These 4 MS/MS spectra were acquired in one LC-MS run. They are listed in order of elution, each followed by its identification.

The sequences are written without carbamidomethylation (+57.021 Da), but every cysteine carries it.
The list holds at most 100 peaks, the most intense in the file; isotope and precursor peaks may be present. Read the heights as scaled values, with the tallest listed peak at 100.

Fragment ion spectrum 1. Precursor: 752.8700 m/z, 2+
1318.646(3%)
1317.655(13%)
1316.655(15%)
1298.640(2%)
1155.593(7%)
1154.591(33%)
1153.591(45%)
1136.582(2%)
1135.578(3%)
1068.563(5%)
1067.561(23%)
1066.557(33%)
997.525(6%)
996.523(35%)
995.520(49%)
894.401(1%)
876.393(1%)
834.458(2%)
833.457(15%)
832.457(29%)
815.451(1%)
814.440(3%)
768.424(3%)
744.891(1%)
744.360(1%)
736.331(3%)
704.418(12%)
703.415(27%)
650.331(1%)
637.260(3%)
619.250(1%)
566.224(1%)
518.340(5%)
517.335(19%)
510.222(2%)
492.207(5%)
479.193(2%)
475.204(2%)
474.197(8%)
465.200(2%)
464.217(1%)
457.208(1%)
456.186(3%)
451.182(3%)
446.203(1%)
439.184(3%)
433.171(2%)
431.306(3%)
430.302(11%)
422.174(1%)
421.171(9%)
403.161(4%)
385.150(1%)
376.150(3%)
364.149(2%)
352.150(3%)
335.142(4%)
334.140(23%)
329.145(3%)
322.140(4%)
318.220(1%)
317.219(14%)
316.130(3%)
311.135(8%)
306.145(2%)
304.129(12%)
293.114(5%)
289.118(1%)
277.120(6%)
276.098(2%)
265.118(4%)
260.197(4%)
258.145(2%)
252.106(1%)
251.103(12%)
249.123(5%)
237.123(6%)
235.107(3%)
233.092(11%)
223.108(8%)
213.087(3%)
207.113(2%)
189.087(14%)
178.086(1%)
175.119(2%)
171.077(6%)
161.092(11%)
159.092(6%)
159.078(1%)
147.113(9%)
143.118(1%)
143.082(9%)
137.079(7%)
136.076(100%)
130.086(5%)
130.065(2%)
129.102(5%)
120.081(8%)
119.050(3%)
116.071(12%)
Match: STYSAYEWSLGIK (high, 99%)
Intensity explained: 86% | Organism: Homo sapiens | Order not shown by the fragments: S1-T2
Matched peaks: 129.102 = y1-H2O | 130.086 = y1-NH3 | 136.076 = Imm-Y | 137.079 = Imm-Y isotope | 147.113 = y1 | 159.078 = internal SA | 159.092 = Imm-W | 161.092 = a2 | 171.077 = b2-H2O | 189.087 = b2 | 207.113 = internal AY-CO | 223.108 = internal YS-CO | 233.092 = internal YS-H2O | 235.107 = internal AY | 237.123 = internal TY-CO | 251.103 = internal YS | 252.106 = internal YS isotope | 258.145 = internal SLG | 260.197 = y2 | 265.118 = internal TY | 293.114 = internal YE | 304.129 = internal YSA-H2O | 316.130 = internal EW | 317.219 = y3 | 318.220 = y3 isotope | 322.140 = internal YSA | 334.140 = b3-H2O | 335.142 = b3-H2O isotope | 352.150 = b3 | 364.149 = internal AYE | 385.150 = internal EWS-H2O | 403.161 = internal EWS | 421.171 = b4-H2O | 422.174 = b4-H2O isotope | 430.302 = y4 | 431.306 = y4 isotope | 439.184 = b4 | 451.182 = internal SAYE | 479.193 = internal YEW | 492.207 = b5-H2O | 510.222 = b5 | 517.335 = y5 | 518.340 = y5 isotope | 566.224 = internal YEWS | 703.415 = y6 | 704.418 = y6 isotope | 744.360 = parent-NH3++ | 814.440 = y7-H2O | 815.451 = y7-H2O isotope | 832.457 = y7 | 833.457 = y7 isotope | 834.458 = y7 2nd isotope | 995.520 = y8 | 996.523 = y8 isotope | 997.525 = y8 2nd isotope | 1066.557 = y9 | 1067.561 = y9 isotope | 1068.563 = y9 2nd isotope | 1135.578 = y10-H2O | 1136.582 = y10-H2O isotope | 1153.591 = y10 | 1154.591 = y10 isotope | 1155.593 = y10 2nd isotope | 1298.640 = y11-H2O | 1316.655 = y11 | 1317.655 = y11 isotope

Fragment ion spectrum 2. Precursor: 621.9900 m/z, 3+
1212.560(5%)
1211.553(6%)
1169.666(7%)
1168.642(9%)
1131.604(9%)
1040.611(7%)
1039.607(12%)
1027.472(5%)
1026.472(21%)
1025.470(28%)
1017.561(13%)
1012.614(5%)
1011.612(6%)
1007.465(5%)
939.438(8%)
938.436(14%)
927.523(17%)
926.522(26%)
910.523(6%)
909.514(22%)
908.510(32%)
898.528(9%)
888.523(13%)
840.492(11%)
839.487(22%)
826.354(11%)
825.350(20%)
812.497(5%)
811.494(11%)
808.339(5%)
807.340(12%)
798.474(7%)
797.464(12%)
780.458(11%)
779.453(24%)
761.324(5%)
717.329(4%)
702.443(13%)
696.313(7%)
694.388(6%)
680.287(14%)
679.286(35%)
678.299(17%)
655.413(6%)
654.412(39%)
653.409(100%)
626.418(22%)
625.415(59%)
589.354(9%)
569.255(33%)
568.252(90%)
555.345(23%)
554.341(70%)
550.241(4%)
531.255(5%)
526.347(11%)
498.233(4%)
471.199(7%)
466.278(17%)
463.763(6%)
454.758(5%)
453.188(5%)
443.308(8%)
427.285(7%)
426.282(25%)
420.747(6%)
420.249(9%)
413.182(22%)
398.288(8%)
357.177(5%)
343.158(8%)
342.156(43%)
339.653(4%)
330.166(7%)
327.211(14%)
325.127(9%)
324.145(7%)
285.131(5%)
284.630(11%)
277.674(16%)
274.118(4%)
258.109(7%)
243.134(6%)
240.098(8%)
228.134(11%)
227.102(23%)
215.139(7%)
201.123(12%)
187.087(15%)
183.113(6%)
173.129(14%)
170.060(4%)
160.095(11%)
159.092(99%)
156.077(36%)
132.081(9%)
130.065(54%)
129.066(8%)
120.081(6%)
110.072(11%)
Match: RGLVQVWSLEQPEWH (high, 99%)
Intensity explained: 83% | Organism: Homo sapiens | Order not shown by the fragments: R1-L3
Matched peaks: 110.072 = Imm-H | 156.077 = y1 | 159.092 = Imm-W | 160.095 = Imm-W isotope | 173.129 = internal SL-CO | 183.113 = internal SL-H2O | 201.123 = internal SL | 215.139 = internal LE-CO | 227.102 = internal PE | 228.134 = internal VQ | 240.098 = internal EQ-H2O | 243.134 = internal LE | 258.109 = internal EQ | 274.118 = internal WS | 277.674 = b5++ | 284.630 = y4++ | 285.131 = y4++ isotope | 324.145 = y2-H2O | 327.211 = b3 | 330.166 = internal SLE | 339.653 = y5-H2O++ | 342.156 = y2 | 343.158 = y2 isotope | 398.288 = a4 | 413.182 = y6++ | 420.249 = b7++ | 420.747 = b7++ isotope | 426.282 = b4 | 427.285 = b4 isotope | 453.188 = y3-H2O | 454.758 = b8-H2O++ | 463.763 = b8++ | 471.199 = y3 | 526.347 = a5 | 550.241 = y4-H2O | 554.341 = b5 | 555.345 = b5 isotope | 568.252 = y4 | 569.255 = y4 isotope | 625.415 = a6 | 626.418 = a6 isotope | 653.409 = b6 | 654.412 = b6 isotope | 655.413 = b6 2nd isotope | 678.299 = y5-H2O | 679.286 = y5-NH3 | 680.287 = y5-NH3 isotope | 696.313 = y5 | 807.340 = y6-H2O | 808.339 = y6-H2O isotope | 811.494 = a7 | 812.497 = a7 isotope | 825.350 = y6 | 826.354 = y6 isotope | 839.487 = b7 | 840.492 = b7 isotope | 898.528 = a8 | 908.510 = b8-H2O | 909.514 = b8-H2O isotope | 910.523 = b8-H2O 2nd isotope | 926.522 = b8 | 927.523 = b8 isotope | 938.436 = y7 | 939.438 = y7 isotope | 1007.465 = y8-H2O | 1011.612 = a9 | 1012.614 = a9 isotope | 1025.470 = y8 | 1026.472 = y8 isotope | 1027.472 = y8 2nd isotope | 1039.607 = b9 | 1040.611 = b9 isotope | 1168.642 = b10 | 1211.553 = y9 | 1212.560 = y9 isotope

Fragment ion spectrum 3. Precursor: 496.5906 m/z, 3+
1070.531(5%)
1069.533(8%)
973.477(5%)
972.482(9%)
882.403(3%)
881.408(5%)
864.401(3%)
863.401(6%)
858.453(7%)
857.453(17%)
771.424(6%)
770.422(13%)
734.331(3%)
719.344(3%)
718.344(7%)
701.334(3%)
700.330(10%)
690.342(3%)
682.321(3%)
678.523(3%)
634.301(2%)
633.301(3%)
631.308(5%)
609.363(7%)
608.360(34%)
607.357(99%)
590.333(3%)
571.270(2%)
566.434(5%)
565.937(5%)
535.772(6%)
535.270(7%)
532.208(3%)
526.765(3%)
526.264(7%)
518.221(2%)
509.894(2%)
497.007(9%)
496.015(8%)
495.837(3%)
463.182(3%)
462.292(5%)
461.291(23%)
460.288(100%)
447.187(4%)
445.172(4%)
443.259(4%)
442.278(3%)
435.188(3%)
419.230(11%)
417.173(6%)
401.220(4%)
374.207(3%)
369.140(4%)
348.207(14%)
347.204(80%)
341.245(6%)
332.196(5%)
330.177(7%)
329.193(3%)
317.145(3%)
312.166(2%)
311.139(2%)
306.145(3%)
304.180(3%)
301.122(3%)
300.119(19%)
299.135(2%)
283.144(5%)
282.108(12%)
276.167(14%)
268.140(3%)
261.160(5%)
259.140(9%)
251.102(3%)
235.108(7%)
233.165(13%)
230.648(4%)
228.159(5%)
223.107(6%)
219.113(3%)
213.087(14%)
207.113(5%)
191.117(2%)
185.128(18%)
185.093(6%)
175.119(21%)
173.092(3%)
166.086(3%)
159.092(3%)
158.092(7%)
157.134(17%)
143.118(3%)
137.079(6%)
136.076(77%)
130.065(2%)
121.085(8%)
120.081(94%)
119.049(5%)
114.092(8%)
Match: LAFSPDSYFLATR (high, 99%)
Intensity explained: 89% | Organism: Homo sapiens | Order not shown by the fragments: L1-A2
Matched peaks: 120.081 = Imm-F | 121.085 = Imm-F isotope | 136.076 = Imm-Y | 137.079 = Imm-Y isotope | 157.134 = a2 | 158.092 = y1-NH3 | 173.092 = internal AT | 175.119 = y1 | 185.093 = internal SP | 185.128 = b2 | 191.117 = internal AF-CO | 207.113 = internal FS-CO | 213.087 = internal PD | 219.113 = internal AF | 223.107 = internal SY-CO | 230.648 = y4++ | 233.165 = internal FL-CO | 235.108 = internal FS | 251.102 = internal SY | 259.140 = y2-NH3 | 261.160 = internal FL | 276.167 = y2 | 282.108 = internal SPD-H2O | 283.144 = internal YF-CO | 300.119 = internal SPD | 301.122 = internal SPD isotope | 304.180 = y5++ | 306.145 = internal AFS | 311.139 = internal YF | 329.193 = y3-H2O | 330.177 = y3-NH3 | 332.196 = b3 | 347.204 = y3 | 348.207 = y3 isotope | 401.220 = b4-H2O | 419.230 = b4 | 442.278 = y4-H2O | 443.259 = y4-NH3 | 447.187 = internal FSPD | 460.288 = y4 | 461.291 = y4 isotope | 462.292 = y4 2nd isotope | 463.182 = internal PDSY | 526.264 = y9-H2O++ | 526.765 = y9-H2O++ isotope | 535.270 = y9++ | 535.772 = y9++ isotope | 590.333 = y5-NH3 | 607.357 = y5 | 608.360 = y5 isotope | 609.363 = y5 2nd isotope | 631.308 = b6 | 690.342 = a7 | 700.330 = b7-H2O | 701.334 = b7-H2O isotope | 718.344 = b7 | 719.344 = b7 isotope | 770.422 = y6 | 771.424 = y6 isotope | 857.453 = y7 | 858.453 = y7 isotope | 863.401 = b8-H2O | 864.401 = b8-H2O isotope | 881.408 = b8 | 882.403 = b8 isotope | 972.482 = y8 | 973.477 = y8 isotope | 1069.533 = y9 | 1070.531 = y9 isotope

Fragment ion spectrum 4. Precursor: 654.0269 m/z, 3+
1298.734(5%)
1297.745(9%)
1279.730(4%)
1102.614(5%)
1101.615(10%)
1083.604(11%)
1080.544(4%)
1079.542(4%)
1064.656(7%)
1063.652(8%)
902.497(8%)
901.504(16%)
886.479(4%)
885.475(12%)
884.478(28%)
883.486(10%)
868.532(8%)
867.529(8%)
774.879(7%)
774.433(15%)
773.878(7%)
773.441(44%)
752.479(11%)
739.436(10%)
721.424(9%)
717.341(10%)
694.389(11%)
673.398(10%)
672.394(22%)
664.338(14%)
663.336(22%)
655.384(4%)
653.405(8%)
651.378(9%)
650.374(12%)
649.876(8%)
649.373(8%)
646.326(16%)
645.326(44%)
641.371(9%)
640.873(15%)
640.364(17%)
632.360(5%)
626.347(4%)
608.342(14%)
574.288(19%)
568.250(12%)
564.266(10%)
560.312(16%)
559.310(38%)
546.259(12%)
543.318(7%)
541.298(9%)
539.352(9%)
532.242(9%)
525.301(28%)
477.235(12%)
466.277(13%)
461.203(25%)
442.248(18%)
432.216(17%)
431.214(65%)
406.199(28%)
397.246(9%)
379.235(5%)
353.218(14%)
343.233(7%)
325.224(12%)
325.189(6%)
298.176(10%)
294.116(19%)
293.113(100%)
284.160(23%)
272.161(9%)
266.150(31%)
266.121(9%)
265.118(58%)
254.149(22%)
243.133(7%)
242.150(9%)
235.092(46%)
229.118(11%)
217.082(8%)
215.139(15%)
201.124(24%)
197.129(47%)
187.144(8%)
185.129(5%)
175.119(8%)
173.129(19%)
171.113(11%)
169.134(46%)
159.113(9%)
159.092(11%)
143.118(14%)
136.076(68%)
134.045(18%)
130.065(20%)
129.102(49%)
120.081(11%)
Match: YEIASVPVSLQTLKPVTD (high, 99%)
Intensity explained: 73% | Organism: Homo sapiens | Order not shown by the fragments: Y1-E2, P7-V8, S9-L10, P15-V16
Matched peaks: 134.045 = y1 | 136.076 = Imm-Y | 169.134 = internal VP-CO | 173.129 = internal SL-CO | 185.129 = internal IA | 187.144 = internal TL-CO | 197.129 = internal VP | 201.124 = internal SL | 215.139 = internal TL | 217.082 = y2-H2O | 235.092 = y2 | 242.150 = internal LQ | 243.133 = internal EI | 254.149 = internal IAS-H2O | 265.118 = a2 | 266.121 = a2 isotope | 266.150 = internal SVP-H2O | 272.161 = internal IAS | 284.160 = internal SVP | 293.113 = b2 | 294.116 = b2 isotope | 298.176 = internal PVT | 325.224 = internal KPV | 343.233 = internal TLK | 397.246 = internal PVSL | 406.199 = b3 | 431.214 = y4 | 432.216 = y4 isotope | 442.248 = y8-H2O++ | 477.235 = b4 | 525.301 = internal PVSLQ | 541.298 = y5-H2O | 546.259 = b5-H2O | 559.310 = y5 | 560.312 = y5 isotope | 564.266 = b5 | 626.347 = internal PVSLQT | 640.364 = y12-H2O++ | 645.326 = b6-H2O | 646.326 = b6-H2O isotope | 649.373 = y12++ | 649.876 = y12++ isotope | 650.374 = y12++ 2nd isotope | 663.336 = b6 | 664.338 = b6 isotope | 672.394 = y6 | 673.398 = y6 isotope | 773.441 = y7 | 883.486 = y8-H2O | 884.478 = y8-NH3 | 885.475 = y8-NH3 isotope | 886.479 = y8-NH3 2nd isotope | 901.504 = y8 | 1083.604 = y10-H2O | 1101.615 = y10 | 1102.614 = y10 isotope | 1279.730 = y12-H2O | 1297.745 = y12

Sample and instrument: Sample organism: Homo sapiens. The experiment used HCD for fragmentation.